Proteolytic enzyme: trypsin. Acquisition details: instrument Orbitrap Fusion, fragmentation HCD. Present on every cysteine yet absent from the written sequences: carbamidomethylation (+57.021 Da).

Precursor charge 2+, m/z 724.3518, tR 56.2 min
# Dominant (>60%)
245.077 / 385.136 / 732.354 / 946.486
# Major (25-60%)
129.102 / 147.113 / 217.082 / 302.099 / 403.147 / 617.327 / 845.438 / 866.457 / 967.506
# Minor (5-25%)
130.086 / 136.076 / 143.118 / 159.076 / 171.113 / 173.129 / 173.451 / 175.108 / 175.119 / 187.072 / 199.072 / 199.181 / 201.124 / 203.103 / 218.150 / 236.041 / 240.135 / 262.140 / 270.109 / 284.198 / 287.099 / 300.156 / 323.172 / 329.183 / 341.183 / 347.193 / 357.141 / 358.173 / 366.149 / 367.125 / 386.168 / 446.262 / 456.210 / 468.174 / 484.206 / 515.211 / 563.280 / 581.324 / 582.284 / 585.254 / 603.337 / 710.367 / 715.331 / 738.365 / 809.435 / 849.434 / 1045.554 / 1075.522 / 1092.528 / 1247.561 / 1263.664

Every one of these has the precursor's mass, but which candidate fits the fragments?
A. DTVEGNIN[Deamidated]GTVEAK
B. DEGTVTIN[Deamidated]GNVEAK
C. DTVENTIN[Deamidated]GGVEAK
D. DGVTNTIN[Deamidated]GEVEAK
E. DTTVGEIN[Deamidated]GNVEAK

Answer: B, DEGTVTIN[Deamidated]GNVEAK. How many b and y ions match? 6 for A, 12 for B, 5 for C, 5 for D and 8 for E.

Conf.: almost certain
What each peak is: y1-H2O (129.102) | y1-NH3 (130.086) | y1 (147.113) | internal GT (159.076) | internal EG (187.072) | y2-NH3 (201.124) | a2 (217.082) | y2 (218.150) | b2 (245.077) | internal N[Deamidated]GN (287.099) | internal VEA (300.156) | b3 (302.099) | y3-H2O (329.183) | y3 (347.193) | b4-H2O (385.136) | internal N[Deamidated]GNV (386.168) | b4 (403.147) | y4 (446.262) | b5-H2O (484.206) | b6-H2O (585.254) | y6 (617.327) | y7 (732.354) | y8 (845.438) | y9 (946.486) | y10 (1045.554)